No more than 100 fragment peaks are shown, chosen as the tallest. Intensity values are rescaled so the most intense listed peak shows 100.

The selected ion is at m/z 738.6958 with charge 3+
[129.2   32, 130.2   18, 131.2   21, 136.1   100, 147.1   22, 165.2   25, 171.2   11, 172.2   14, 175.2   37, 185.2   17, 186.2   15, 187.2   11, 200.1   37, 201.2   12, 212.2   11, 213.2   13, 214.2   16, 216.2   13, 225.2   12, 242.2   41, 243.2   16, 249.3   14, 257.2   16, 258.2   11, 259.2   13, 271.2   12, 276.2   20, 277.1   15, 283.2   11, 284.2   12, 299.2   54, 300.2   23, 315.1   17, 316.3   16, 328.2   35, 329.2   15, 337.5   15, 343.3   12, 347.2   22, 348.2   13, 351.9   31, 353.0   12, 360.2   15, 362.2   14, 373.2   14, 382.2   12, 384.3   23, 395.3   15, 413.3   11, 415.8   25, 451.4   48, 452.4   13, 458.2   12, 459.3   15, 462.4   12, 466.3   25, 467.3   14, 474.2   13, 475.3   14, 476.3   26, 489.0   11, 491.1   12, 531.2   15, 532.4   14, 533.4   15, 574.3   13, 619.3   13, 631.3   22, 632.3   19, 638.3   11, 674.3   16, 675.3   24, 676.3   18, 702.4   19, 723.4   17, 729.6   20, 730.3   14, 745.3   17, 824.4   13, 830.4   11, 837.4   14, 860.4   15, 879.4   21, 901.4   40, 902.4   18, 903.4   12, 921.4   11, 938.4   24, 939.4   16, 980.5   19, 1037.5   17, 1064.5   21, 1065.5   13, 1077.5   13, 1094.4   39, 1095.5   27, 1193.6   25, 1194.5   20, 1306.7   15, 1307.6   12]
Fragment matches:
147.1  y1
362.2  y4
476.3  y5
723.4  y7
824.4  y8
938.4  y9
1037.5  y10
574.3  b5
631.3  b6
351.9  b7++
830.4  b8
415.8  b8++
901.4  b9
451.4  b9++
1064.5  b10
458.2  y5-H2O
921.4  y9-NH3
276.2  a2
475.3  a4
674.3  a7
129.2  a1 or y1-H2O
136.1  immonium Y
902.4  b9 isotope
939.4  y9 isotope
1065.5  b10 isotope
Candidate: RM(ox)QAAGAQAYLVNTGW(kyn)NGTGK (0.85)
Mods: oxidation on M2 and oxidation to kynurenine on W16 | Elemental formula: C93H148N30O31S | Theoretical neutral mass: 2213.0647 Da | Error: +0.4 ppm | Share of listed intensity explained: 31% | Backbone bonds with an ion: 13 of 20 | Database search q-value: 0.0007 | Protein's organism: Escherichia coli | Residues the ladder does not order: R1-A5, G15-W16, G18-G20

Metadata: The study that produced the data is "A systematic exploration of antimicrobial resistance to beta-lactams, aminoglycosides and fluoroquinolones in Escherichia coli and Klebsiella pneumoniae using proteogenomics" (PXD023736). The sample derives from Escherichia coli. Experimental condition: material: cell pellet; medium: Mueller-Hinton II broth; time: overnight culture. Proteins were digested with trypsin. Fragmentation: HCD; instrument: Orbitrap Fusion Lumos. Fragments were measured at unit resolution, so match them within 0.5 m/z.